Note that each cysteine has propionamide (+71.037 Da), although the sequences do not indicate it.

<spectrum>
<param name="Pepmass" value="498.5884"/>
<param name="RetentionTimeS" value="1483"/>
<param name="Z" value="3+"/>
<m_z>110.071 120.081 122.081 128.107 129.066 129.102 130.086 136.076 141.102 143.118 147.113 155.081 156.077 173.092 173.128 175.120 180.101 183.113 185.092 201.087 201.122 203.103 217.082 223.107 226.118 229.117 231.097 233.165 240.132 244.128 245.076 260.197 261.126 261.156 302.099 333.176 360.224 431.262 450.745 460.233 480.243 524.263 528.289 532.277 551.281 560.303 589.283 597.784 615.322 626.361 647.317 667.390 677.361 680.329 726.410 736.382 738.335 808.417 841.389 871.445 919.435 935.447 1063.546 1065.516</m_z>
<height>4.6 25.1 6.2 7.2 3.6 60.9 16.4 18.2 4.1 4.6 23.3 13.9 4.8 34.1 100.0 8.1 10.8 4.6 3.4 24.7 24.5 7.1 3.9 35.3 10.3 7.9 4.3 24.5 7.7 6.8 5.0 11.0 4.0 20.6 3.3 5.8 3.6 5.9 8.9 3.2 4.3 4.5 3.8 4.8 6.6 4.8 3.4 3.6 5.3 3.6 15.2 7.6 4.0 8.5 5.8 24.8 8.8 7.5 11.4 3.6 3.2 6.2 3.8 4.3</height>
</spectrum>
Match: TVTEKDM(ox)IEAVNK 99%
Modifications: oxidation on M7 | Formula: C62H108N16O24S | Calculated monoisotopic mass: 1492.7443 Da | Precursor mass error: -0.6 ppm | Matched intensity: 41% | Cleavages seen: 8 of 12 | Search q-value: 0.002 | Measured neutral mass: 1492.743 Da
What each peak is: 129.10 y1-H2O; 130.09 y1-NH3; 147.11 y1; 173.13 a2; 183.11 b2-H2O; 201.12 b2; 244.13 y2-NH3; 261.16 y2; 360.22 y3; 431.26 y4; 532.28 y9++; 560.30 y5; 615.32 y11-CH4SO++; 647.32 y11++; 935.45 y8; 1063.55 y9

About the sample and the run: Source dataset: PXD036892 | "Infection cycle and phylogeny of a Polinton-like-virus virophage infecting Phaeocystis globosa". Recorded for this sample: method: Q Exactive HF. The protease here was trypsin. Fragment ions were generated by HCD.